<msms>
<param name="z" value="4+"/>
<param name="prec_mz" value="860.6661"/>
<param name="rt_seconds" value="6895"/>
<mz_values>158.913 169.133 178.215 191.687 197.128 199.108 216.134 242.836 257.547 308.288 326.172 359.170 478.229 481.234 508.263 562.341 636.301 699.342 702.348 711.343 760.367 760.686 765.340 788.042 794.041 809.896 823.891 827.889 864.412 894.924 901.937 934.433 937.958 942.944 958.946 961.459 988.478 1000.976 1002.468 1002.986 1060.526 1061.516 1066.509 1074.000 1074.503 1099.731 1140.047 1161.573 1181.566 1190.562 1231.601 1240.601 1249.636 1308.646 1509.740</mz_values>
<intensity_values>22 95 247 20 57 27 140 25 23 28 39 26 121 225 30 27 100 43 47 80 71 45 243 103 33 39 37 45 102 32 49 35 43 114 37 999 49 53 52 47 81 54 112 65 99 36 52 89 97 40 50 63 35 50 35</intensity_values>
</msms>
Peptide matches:
1. SKFDPSLTQRDSFHLDEQFTVPVEMMQAR: 0.99
Mods: none
Error: +0.5 ppm
Order not fixed by the main ion series: S1-K2, F3-D4, P5-R10, D11-F13, L15-D16, M25-R29
Fragment assignments: 636.301 y5, 765.340 y6, 864.412 y7, 961.459 y8, 481.234 y8^2, 1060.526 y9, 1161.573 y10, 1308.646 y11, 760.686 y19^3, 216.134 b2, 478.229 b4, 1509.740 b13, 823.891 b14^2, 937.958 b16^2, 1002.468 b17^2, 1066.509 b18^2, 711.343 b18^3, 1140.047 b19^2, 760.367 b19^3, 1190.562 b20^2, 794.041 b20^3, 1074.000 y18-H2O^2, 1074.503 y18-NH3^2, 199.108 b2-NH3, 1181.566 b20-H2O^2, 1231.601 b21-NH3^2, 169.133 int VP-CO, 197.128 int VP, 326.172 int PVE, 359.170 int RDS

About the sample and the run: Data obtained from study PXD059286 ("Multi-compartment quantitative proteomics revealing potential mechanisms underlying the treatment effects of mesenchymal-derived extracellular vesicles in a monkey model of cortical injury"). Source species: Macaca mulatta. Experimental condition: material: depleted plasma; health: cortical injury of primary motor cortex; time: 14 days after injury (before second infusion). The protease here was trypsin. The instrument was Orbitrap Fusion Lumos, and the fragmentation method was HCD.